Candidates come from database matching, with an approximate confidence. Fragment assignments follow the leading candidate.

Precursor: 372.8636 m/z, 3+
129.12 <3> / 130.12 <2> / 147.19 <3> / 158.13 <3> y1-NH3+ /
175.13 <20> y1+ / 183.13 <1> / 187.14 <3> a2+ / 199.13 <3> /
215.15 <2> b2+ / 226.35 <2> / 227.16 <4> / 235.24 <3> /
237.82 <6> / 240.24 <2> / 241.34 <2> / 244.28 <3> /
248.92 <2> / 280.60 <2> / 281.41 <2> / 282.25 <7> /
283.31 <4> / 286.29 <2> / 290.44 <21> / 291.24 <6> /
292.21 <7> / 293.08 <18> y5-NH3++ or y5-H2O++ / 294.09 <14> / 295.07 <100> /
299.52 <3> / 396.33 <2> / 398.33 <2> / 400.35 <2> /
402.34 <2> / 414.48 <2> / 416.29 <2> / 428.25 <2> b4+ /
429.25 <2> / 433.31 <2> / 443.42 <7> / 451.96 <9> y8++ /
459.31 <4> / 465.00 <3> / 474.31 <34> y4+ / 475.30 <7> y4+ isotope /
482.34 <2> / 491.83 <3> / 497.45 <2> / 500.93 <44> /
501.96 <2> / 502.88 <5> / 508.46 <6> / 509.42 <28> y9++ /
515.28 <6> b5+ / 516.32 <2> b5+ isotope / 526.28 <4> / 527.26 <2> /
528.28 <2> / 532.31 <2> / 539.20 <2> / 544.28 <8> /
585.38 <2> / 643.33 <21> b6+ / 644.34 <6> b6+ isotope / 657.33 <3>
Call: VDRGSQIADR
ID confidence: firm, 98%
Molecular formula: C44H77N17O17
Monoisotopic mass: 1115.5683 Da
Error: +0.6 ppm
Matched intensity: 33%
Bond coverage: 6 of 9
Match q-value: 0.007
Taxon: Bdellovibrio bacteriovorus
Stretches of unproven order: R3-G4, I7-D9

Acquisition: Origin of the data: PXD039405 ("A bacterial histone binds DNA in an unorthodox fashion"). Sample details: organism: Bdellovibrio bacteriovorus; material: cells; extract: sucrose gradient top fraction (soluble cytosolic proteins); method: LTQ Orbitrap Velos, CID, 120 min stepped gradient. Digestion of the proteins employed trypsin. The spectra were recorded with CID fragmentation. Expect fragment mass errors of up to 0.5 m/z.